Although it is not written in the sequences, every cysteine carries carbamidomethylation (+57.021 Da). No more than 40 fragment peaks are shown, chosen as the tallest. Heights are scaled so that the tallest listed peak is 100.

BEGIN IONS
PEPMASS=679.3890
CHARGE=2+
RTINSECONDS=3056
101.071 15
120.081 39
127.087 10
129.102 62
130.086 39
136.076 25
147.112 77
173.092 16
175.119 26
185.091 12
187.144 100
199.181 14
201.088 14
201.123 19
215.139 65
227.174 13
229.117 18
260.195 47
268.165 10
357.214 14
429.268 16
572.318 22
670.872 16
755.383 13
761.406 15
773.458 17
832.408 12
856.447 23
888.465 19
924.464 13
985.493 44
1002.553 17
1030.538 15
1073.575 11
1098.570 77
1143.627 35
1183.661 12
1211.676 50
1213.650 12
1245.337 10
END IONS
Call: TILQERDELIK, 99%
Formula: C59H104N16O20
Monoisotopic mass: 1356.7613 Da
Mass error: +1.6 ppm
Share of listed intensity explained: 68%
Bond coverage: 7 of 10
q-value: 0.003
Protein match: 40S ribosomal protein S4 (CAUS1442_LOCUS13121, A0A7R9ZR30)
Organism: Craspedostauros australis
Order not fixed by the main ion series: T1-I2, Q4-E5, R6-D7
Identified fragments: 101.071 imm(Q) | 129.102 y1-H2O | 130.086 y1-NH3 | 147.112 y1 | 187.144 a2 | 199.181 int(IL-CO) | 215.139 b2 | 227.174 int(IL) | 260.195 y2 | 572.318 y9++ | 670.872 parent-NH3++ | 773.458 y6 | 856.447 b7 | 985.493 b8 | 1030.538 y8 | 1098.570 b9 | 1143.627 y9 | 1183.661 a10 | 1211.676 b10

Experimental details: In terms of species, the sample is from Craspedostauros australis. Experimental condition: material: frustule (cell wall) extract. The digest was prepared with trypsin. The instrument in this experiment was Q Exactive HF.